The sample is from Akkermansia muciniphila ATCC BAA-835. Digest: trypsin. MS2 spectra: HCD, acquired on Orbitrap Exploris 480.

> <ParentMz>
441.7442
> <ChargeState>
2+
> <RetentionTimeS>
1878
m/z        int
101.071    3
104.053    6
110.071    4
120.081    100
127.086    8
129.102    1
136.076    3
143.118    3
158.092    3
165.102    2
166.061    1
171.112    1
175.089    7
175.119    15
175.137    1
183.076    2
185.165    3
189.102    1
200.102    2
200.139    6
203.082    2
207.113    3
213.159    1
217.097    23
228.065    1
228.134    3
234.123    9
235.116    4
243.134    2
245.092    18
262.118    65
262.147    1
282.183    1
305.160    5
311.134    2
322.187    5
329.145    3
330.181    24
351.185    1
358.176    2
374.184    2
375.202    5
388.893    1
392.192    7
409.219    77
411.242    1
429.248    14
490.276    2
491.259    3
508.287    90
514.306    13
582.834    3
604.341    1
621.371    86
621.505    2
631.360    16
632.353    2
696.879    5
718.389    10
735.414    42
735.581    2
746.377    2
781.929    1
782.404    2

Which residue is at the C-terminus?
Arginine (R)

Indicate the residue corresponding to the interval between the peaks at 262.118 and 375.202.
The gap comes to 113.084. The residue that fits is leucine or isoleucine (L/I), residue mass 113.084.

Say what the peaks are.
175.119	y1 +R
322.187	y2 +F
409.219	y3 +S
508.287	y4 +V
621.371	y5 +I
735.414	y6 +N
262.118	b2 +FN
375.202	b3 +I
158.092	y1-NH3
305.160	y2-NH3
392.192	y3-NH3
490.276	y4-H2O
491.259	y4-NH3
604.341	y5-NH3
718.389	y6-NH3
245.092	b2-NH3
358.176	b3-NH3
234.123	a2
185.165	internal IV-CO
200.139	internal NI-CO
213.159	internal IV
228.134	internal NI
120.081	imm(F)

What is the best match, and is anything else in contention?
FNIVSFR 0.99

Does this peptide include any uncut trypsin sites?
No missed sites.

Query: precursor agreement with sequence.
The calculated m/z is 441.7452, so the error is -2.4 ppm.

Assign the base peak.
m/z 120.081 is labelled imm(F), which refers to the immonium ion of phenylalanine.

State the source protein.
Verru_Chthon cassette protein A (Amuc_0172, B2ULX2), residues 1286 to 1292; the same sequence is also encoded elsewhere (other genes: 1).